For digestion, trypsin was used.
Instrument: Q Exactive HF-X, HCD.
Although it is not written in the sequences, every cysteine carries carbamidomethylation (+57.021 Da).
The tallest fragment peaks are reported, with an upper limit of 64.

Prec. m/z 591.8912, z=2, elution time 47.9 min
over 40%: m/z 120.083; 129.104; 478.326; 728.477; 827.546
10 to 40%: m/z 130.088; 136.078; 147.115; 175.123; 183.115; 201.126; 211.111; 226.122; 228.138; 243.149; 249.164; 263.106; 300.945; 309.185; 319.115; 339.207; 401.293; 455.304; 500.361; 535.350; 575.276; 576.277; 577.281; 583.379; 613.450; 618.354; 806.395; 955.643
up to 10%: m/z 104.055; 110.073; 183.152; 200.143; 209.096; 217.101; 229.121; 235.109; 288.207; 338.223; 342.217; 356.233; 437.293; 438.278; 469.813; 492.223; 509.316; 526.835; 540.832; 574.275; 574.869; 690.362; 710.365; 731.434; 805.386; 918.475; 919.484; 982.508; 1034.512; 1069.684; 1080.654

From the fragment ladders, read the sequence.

Precursor (2+) at m/z 591.8912: neutral mass 1181.768 Da.

y ladder as read from the C-terminus, with water plus a proton (19.018) as the base:
y1 175.123: +156.105 = R
y2 288.207: +113.084 = L/I
y3 401.293: +113.086 = L/I
y4 500.361: +99.068 = V
y5 613.450: +113.089 = L/I
y6 728.477: +115.027 = D
y7 827.546: +99.069 = V
y8 955.643: +128.097 = K
y9 1069.684: +114.041 = N
Difference between MH+ and the last y ion: 113.09 = L/I

Start at 1.007 (a proton) and follow the b series from the N-terminus:
b2 228.138: +227.131 = a gap that may be A + R, or L/I + N, or Q + V (this step gives no order)
b3 356.233: +128.095 = K
b4 455.304: +99.071 = V

The match is INKVDLVILR (calculated mass 1181.750 Da). Note that the steps do not separate L from I.

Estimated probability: 0.99
Peak assignments: [(175.123, "y1"), (200.143, "a2"), (201.126, "int. DL-CO"), (211.111, "b2-NH3"), (228.138, "b2"), (229.121, "int. DL"), (243.149, "int. NK"), (288.207, "y2"), (338.223, "b3-H2O"), (339.207, "b3-NH3"), (342.217, "b6^2+"), (356.233, "b3"), (401.293, "y3"), (437.293, "b4-H2O"), (438.278, "b4-NH3"), (455.304, "b4"), (469.813, "y8-NH3^2+"), (478.326, "y8^2+"), (500.361, "y4"), (526.835, "y9-NH3^2+"), (535.350, "y9^2+"), (583.379, "precursor-NH3^2+"), (613.450, "y5"), (728.477, "y6"), (827.546, "y7"), (955.643, "y8"), (1069.684, "y9")]